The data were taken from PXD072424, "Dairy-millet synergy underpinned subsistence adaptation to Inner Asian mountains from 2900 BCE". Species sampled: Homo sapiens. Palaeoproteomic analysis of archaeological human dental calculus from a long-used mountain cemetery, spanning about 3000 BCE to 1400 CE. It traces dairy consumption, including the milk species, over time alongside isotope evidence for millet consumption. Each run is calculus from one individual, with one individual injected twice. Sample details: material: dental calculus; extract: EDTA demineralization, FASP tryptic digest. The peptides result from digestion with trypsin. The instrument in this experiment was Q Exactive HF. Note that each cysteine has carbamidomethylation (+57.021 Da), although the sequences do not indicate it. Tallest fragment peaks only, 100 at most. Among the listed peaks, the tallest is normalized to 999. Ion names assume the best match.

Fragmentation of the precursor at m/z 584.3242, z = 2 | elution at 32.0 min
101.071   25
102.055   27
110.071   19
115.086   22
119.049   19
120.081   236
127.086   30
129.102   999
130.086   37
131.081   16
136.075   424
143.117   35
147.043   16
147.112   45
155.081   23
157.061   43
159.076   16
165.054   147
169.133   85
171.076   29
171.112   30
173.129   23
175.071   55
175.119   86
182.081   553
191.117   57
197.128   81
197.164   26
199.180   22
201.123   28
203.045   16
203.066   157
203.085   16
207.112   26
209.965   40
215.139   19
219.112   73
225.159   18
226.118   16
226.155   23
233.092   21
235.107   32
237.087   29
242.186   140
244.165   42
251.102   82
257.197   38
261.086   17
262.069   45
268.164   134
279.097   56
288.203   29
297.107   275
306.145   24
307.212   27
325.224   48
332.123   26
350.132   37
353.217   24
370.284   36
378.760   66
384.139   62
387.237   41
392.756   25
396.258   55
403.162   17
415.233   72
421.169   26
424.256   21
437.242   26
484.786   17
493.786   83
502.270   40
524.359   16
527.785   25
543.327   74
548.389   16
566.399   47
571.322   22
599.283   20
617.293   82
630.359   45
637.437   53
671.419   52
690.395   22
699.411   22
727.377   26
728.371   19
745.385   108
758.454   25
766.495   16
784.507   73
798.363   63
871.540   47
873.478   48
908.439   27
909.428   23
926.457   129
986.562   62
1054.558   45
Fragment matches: 182.081 (y1 +Y), 297.107 (y2 +D), 384.139 (y3 +S), 798.363 (y7), 926.457 (y8 +K), 1054.558 (y9 +K), 527.785 (y9^2+), 242.186 (b2 +LK), 370.284 (b3 +K), 566.399 (b5 +PV), 637.437 (b6 +A), 784.507 (b7 +F), 392.756 (b7^2+), 871.540 (b8 +S), 986.562 (b9 +D), 493.786 (b9^2+), 279.097 (y2-18), 908.439 (y8-18), 909.428 (y8-17), 225.159 (b2-17), 548.389 (b5-18), 766.495 (b7-18), 484.786 (b9-18^2+), 268.164 (internal-PVA), 306.145 (internal-AFS), 325.224 (internal-KPV), 332.123 (internal-FSD-18), 350.132 (internal-FSD), 396.258 (internal-KPVA), 415.233 (internal-PVAF), 421.169 (internal-AFSD), 617.293 (internal-PVAFSD), 120.081 (imm(F)), 136.075 (imm(Y))
Candidate: LKKPVAFSDY (confidence 0.99)
Modified residues: none
Elemental formula: C56H86N12O15
Monoisotopic mass: 1166.6336 Da
Intensity explained: 46%
Protein: Prothrombin (F2, P00734)
Position in protein: 468-477
Taxon: Homo sapiens
Cleavage: one end was not made by the enzyme
Residues the ladder does not order: P4-V5